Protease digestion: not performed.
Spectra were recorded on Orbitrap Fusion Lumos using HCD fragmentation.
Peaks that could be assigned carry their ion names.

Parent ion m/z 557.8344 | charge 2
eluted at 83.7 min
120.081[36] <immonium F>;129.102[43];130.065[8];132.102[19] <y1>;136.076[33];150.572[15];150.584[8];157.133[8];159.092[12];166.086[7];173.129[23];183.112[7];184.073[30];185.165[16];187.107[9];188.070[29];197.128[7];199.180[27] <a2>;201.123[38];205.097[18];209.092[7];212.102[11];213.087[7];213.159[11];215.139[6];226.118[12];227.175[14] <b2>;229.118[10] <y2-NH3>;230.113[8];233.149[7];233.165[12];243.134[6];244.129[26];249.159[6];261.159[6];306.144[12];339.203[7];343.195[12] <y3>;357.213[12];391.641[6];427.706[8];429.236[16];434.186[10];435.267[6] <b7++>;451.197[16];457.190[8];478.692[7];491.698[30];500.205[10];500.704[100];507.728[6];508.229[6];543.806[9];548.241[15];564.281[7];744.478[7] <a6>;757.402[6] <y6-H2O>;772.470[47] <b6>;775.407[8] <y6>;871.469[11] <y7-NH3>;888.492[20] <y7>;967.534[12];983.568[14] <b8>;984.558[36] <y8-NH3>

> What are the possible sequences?
LLLRFEPNL
Assignment confidence: 99%
Other possibilities: n/a

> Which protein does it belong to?
Wolframin (WFS1, O76024), residues 380 to 388.

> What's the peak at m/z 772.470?
For m/z 772.470, the assignment is b6: the first 6 residues (LLLRFE), charge 1+.

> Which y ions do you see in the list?
y1, y3, y6 and y7.